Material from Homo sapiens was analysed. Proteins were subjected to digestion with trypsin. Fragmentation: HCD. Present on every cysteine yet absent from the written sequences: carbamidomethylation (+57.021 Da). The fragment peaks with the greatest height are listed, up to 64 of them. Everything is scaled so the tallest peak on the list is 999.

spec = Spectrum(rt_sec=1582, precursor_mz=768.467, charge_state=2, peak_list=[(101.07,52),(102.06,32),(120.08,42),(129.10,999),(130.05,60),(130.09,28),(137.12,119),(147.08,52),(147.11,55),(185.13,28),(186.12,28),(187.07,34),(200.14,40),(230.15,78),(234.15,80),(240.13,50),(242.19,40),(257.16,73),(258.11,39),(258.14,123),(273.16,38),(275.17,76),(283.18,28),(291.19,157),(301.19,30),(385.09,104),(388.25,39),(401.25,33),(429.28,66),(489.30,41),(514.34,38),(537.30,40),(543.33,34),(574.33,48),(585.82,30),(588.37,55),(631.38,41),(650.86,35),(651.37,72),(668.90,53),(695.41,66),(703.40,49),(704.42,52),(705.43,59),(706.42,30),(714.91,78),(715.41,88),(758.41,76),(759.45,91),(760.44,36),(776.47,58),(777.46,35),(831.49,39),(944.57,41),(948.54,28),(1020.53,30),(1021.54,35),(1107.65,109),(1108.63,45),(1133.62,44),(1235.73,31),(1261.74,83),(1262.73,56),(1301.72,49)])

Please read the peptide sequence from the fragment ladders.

Precursor m/z 768.467 at 2+ works out to 1534.919 Da neutral mass.

With water plus a proton (19.018) as the starting point, the y ladder from the C-terminus reads:
y1 147.11: +128.09 = K
y2 275.17: +128.06 = Q
y3 388.25: +113.08 = L/I
y4 489.30: +101.05 = T
y5 588.37: +99.07 = V
y6 703.40: +115.03 = D
y7 831.49: +128.09 = K
y8 944.57: +113.08 = L/I
y9 1107.65: +163.08 = Y
y10 1235.73: +128.08 = K
The whole peptide (MH+) lies 300.20 above the last y ion, matching a gap, not read here

b ions read from the N-terminal end; the starting point is a proton (1.007):
b2 200.14: +199.13 = possibly A + K
b3 301.19: +101.05 = T
b4 429.28: +128.09 = K
b6 705.43: +276.15 = possibly L/I + Y
b8 948.54: +243.11 = possibly D + K, or G + W
b(n) 1261.74: +313.20 = a gap, not read here
From the end of the b ladder to the whole peptide (MH+, less water): 256.18 = tentatively K + K

So far the sequence reads (199.13 Da)TKYLKDVTLQK, with masses in place of the unread parts. L stands for leucine or isoleucine, which have the same mass.

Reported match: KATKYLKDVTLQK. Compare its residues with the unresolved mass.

Gap 199.13 -> KA (199.132)
The whole peptide comes to 1534.908 Da, against 1534.919 measured.

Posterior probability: 99%
Peak labels:
- 147.11: y1 +K
- 275.17: y2 +Q
- 388.25: y3 +L
- 489.30: y4 +T
- 588.37: y5 +V
- 703.40: y6 +D
- 831.49: y7 +K
- 944.57: y8 +L
- 1107.65: y9 +Y
- 1235.73: y10 +K
- 668.90: y11^2 +T
- 704.42: y12^2 +A
- 200.14: b2 +KA
- 301.19: b3 +T
- 429.28: b4 +K
- 705.43: b6 +YL
- 948.54: b8 +KD
- 1261.74: b11 +VTL
- 631.38: b11^2
- 695.41: b12^2 +Q
- 129.10: y1-H2O
- 130.09: y1-NH3
- 257.16: y2-H2O
- 258.14: y2-NH3
- 283.18: b3-H2O
- 574.33: b5-H2O
- 759.45: prec-H2O^2
- 101.07: imm Q